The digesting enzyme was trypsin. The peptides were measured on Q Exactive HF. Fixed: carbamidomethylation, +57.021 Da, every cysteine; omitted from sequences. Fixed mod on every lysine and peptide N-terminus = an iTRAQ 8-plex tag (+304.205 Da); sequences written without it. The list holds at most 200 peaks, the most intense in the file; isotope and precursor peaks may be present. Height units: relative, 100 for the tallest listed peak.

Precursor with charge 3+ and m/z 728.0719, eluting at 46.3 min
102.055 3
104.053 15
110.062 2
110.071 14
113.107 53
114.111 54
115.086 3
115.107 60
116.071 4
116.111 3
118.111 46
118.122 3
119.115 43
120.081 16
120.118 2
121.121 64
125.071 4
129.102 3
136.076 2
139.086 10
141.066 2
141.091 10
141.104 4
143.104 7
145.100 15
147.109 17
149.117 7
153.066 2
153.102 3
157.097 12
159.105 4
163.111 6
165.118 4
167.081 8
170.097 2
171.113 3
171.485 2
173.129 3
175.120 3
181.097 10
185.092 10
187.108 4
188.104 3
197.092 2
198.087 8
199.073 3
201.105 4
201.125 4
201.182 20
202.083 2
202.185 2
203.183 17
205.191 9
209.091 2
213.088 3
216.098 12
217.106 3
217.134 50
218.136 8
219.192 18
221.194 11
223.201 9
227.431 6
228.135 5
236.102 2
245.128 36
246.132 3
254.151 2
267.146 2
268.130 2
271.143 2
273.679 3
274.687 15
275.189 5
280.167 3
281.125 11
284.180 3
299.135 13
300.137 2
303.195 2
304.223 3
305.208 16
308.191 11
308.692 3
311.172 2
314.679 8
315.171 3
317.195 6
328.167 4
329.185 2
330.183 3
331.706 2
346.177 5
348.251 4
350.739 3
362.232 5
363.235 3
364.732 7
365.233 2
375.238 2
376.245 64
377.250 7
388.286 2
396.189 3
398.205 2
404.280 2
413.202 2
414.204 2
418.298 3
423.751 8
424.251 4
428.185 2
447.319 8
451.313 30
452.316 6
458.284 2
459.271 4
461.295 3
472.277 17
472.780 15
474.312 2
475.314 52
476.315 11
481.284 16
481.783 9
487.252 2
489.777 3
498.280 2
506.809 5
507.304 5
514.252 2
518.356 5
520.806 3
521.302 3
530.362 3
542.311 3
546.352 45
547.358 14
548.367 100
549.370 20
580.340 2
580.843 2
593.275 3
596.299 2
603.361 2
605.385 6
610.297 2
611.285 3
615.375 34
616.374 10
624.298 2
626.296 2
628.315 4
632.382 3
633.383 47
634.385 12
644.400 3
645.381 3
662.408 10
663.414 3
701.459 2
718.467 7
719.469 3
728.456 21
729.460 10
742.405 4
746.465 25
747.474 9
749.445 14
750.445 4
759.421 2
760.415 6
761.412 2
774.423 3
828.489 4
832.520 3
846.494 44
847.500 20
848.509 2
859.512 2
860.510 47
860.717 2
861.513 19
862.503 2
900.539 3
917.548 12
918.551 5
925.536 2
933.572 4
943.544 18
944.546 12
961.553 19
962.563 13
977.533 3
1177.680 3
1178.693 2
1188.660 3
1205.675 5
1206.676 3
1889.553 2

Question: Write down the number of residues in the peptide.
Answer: It has 15 residues.

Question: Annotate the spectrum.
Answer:
451.31 → y1 +K
548.37 → y2 +P
274.69 → y2^2
662.41 → y3 +N
331.71 → y3^2
749.45 → y4 +S
846.49 → y5 +P
423.75 → y5^2
977.53 → y6 +M
376.25 → b1 +A
475.31 → b2 +V
546.35 → b3 +A
633.38 → b4 +S
746.47 → b5 +L
860.51 → b6 +N
961.55 → b7 +T
1205.68 → b9 +PF
644.40 → y3-18
645.38 → y3-17
828.49 → y5-18
615.38 → b4-18
943.54 → b7-18
1188.66 → b9-17
348.25 → a1
447.32 → a2
518.36 → a3
605.39 → a4
718.47 → a5
1177.68 → a9
157.10 → internal PS-28
167.08 → internal PS-18
171.11 → internal VA
185.09 → internal PS
198.09 → internal NT-18
216.10 → internal NT
217.13 → internal PF-28
228.14 → internal LN
245.13 → internal PF
281.13 → internal PSN-18
299.14 → internal PSN
104.05 → imm. M
305.21 → whole tag
113.11 → reporter
114.11 → reporter
115.11 → reporter
116.11 → reporter
118.11 → reporter
118.12 → reporter
119.12 → reporter
120.12 → reporter
121.12 → reporter
218.14 → internal PF-28 13C
246.13 → internal PF 13C
275.19 → y2^2 13C
300.14 → internal PSN 13C
377.25 → b1 13C
424.25 → y5^2 13C
452.32 → y1 13C
476.32 → b2 13C
547.36 → b3 13C
549.37 → y2 13C
616.37 → b4-18 13C
634.39 → b4 13C
663.41 → y3 13C
719.47 → a5 13C
747.47 → b5 13C
750.45 → y4 13C
847.50 → y5 13C
848.51 → y5 13C2
861.51 → b6 13C
944.55 → b7-18 13C
962.56 → b7 13C
1178.69 → a9 13C
1206.68 → b9 13C

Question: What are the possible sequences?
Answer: AVASLNTPFMPSNPK (confidence 0.99)

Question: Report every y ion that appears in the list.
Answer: y1, y2, y3, y4, y5 and y6.

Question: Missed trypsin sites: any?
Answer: Zero.

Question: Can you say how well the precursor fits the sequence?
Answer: Taking 728.0765 as the calculated m/z, the error equals -6.3 ppm.